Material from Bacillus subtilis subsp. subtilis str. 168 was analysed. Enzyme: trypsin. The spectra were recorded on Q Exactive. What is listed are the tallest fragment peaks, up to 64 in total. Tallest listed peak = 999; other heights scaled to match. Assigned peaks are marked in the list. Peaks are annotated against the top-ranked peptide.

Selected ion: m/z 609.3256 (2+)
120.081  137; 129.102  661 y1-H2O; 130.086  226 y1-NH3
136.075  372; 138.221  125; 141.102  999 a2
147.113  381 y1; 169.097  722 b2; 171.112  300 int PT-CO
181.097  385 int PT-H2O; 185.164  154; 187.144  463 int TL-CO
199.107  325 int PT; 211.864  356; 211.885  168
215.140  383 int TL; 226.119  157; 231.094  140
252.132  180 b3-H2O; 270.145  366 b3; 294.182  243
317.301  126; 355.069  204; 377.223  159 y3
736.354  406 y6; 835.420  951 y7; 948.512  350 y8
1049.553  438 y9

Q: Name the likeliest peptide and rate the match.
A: APTLVTEEMVK (very strong, 99%)

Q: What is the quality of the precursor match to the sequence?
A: The calculated m/z is 609.3259, so the error is -0.6 ppm.

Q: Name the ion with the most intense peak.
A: m/z 141.102 is due to a2, that is, the first 2 residues (AP), charge 1+, minus CO.